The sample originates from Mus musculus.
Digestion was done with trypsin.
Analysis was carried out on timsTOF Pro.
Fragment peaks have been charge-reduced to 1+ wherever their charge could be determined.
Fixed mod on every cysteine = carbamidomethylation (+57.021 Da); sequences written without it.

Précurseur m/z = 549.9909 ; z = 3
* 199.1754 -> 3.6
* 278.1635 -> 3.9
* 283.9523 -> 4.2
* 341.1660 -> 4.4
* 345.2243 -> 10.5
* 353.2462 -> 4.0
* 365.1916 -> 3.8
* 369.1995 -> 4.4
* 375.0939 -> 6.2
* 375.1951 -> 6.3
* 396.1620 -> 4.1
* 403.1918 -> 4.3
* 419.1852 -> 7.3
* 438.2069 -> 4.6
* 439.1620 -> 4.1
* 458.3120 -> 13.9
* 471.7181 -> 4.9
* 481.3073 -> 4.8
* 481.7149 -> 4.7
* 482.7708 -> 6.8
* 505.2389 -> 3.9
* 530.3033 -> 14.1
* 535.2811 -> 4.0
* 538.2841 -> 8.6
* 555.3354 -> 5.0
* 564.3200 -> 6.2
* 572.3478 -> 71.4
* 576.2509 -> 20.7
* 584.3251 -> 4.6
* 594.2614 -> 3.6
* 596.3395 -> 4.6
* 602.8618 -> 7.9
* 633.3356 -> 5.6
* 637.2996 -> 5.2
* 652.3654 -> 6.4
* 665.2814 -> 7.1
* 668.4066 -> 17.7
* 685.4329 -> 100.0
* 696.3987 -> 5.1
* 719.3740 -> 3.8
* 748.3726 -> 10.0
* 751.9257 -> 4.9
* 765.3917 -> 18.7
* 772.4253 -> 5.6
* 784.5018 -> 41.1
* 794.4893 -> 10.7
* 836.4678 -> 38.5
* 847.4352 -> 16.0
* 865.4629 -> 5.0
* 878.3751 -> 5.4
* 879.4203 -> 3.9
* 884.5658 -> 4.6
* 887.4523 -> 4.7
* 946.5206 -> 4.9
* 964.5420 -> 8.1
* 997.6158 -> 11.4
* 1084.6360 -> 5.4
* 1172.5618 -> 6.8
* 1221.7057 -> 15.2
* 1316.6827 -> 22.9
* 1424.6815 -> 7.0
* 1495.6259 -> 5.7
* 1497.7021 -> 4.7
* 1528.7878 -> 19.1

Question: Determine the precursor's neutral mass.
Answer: Computed: 1646.951 Da. Method: (m/z − 1.00728) × 3.

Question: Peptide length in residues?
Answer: Peptide length = 15 residues.

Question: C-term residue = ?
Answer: It is arginine (R).

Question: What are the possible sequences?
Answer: KAVQHSNVVINLIGR
Assignment confidence: 99%
Other contenders: none

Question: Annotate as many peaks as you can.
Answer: y5-NH3(2+) 278.1635; y3 345.2243; internal VQH 365.1916; internal HSNV 438.2069; y4 458.3120; b10-NH3(2+) 530.3033; y5-NH3 555.3354; b5 564.3200; y5 572.3478; b6-H2O 633.3356; b12(2+) 652.3654; y6-NH3 668.4066; y6 685.4329; b7-NH3 748.3726; y14-NH3(2+) 751.9257; b7 765.3917; y7 784.5018; b8-NH3 847.4352; b9-NH3 946.5206; y9 997.6158; y10 1084.6360; y11 1221.7057

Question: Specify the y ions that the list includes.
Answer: y3, y4, y5, y6, y7, y9, y10 and y11.